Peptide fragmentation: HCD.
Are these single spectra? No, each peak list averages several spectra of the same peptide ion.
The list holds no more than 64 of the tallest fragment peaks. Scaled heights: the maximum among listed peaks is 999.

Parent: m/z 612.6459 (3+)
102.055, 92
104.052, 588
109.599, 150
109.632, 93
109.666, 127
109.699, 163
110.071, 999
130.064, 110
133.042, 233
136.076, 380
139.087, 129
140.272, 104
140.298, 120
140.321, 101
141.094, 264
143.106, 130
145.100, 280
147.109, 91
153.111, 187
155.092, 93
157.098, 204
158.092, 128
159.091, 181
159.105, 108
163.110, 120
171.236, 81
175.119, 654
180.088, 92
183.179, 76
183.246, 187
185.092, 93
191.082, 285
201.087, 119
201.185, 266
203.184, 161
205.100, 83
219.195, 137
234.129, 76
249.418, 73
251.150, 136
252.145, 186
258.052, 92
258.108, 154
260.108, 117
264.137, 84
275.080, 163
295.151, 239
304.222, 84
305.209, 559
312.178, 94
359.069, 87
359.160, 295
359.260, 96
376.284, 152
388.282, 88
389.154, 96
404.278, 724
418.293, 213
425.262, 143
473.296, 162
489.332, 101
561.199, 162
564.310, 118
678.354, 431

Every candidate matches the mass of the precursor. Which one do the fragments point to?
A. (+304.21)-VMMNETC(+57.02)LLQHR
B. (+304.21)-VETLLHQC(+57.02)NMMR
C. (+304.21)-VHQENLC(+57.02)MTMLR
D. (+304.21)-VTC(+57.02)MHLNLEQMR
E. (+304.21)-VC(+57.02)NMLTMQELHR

(+304.21)-VC(+57.02)NMLTMQELHR, option E.

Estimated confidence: 99%
Peak labels: imm. E at 102.055, imm. M at 104.052, imm. H at 110.071, imm. C(cam) at 133.042, y1-NH3 at 158.092, y1 at 175.119, y2-NH3 at 295.151, intact tag at 305.209, y2 at 312.178, a1 at 376.284, int(MQE) at 389.154, b1 at 404.278, y3 at 425.262, b2 at 564.310, b3 at 678.354